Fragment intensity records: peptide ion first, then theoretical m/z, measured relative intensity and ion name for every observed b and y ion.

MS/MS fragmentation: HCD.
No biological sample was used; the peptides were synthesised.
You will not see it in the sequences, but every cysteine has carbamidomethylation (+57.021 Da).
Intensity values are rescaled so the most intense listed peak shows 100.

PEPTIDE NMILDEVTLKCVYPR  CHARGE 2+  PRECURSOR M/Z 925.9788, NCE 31
175.1190 | 11 <y1>
246.0907 | 100 <b2>
272.1717 | 18 <y2>
359.1747 | 89 <b3>
435.2350 | 18 <y3>
472.2588 | 8 <b4>
534.3035 | 8 <y4>
568.3182 | 3 <y9^2>
587.2858 | 5 <b5>
632.8395 | 8 <y10^2>
690.3530 | 11 <y11^2>
694.3341 | 37 <y5>
716.3284 | 11 <b6>
746.8951 | 29 <y12^2>
803.4371 | 26 <y13^2>
815.3968 | 5 <b7>
822.4291 | 34 <y6>
868.9573 | 5 <y14^2>
935.5131 | 24 <y7>
1036.5608 | 63 <y8>
1135.6293 | 29 <y9>
1264.6719 | 26 <y10>
1379.6987 | 58 <y11>
1492.7828 | 58 <y12>
1605.8669 | 11 <y13>
1676.8386 | 3 <b14>

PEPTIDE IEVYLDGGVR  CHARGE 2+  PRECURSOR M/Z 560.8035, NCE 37
175.1190 | 12 <y1>
243.1339 | 100 <b2>
331.2088 | 2 <y3>
342.2024 | 11 <b3>
388.2303 | 78 <y4>
503.2572 | 31 <y5>
504.2614 | 4 <y9^2>
616.3413 | 42 <y6>
779.4046 | 65 <y7>
878.4730 | 68 <y8>
1007.5156 | 19 <y9>

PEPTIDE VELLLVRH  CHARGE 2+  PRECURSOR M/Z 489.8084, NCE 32
156.0768 | 79 <y1>
229.1183 | 100 <b2>
312.1779 | 17 <y2>
319.2108 | 6 <y5^2>
342.2024 | 34 <b3>
375.7529 | 9 <y6^2>
411.2463 | 32 <y3>
440.2742 | 5 <y7^2>
524.3303 | 91 <y4>
637.4144 | 76 <y5>
750.4985 | 98 <y6>
823.5400 | 7 <b7>
879.5411 | 26 <y7>

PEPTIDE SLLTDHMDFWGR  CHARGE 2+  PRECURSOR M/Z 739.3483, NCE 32
175.1190 | 32 <y1>
201.1234 | 100 <b2>
232.1404 | 20 <y2>
314.2074 | 23 <b3>
415.2551 | 5 <b4>
418.2197 | 17 <y3>
474.7109 | 71 <y7^2>
532.2244 | 27 <y8^2>
565.2881 | 74 <y4>
582.7482 | 50 <y9^2>
639.2902 | 76 <y10^2>
667.3409 | 18 <b6>
680.3151 | 59 <y5>
695.8323 | 10 <y11^2>
798.3815 | 6 <b7>
811.3556 | 87 <y6>
913.4084 | 17 <b8>
948.4145 | 100 <y7>
1060.4768 | 6 <b9>
1063.4414 | 54 <y8>
1164.4891 | 89 <y9>
1277.5731 | 37 <y10>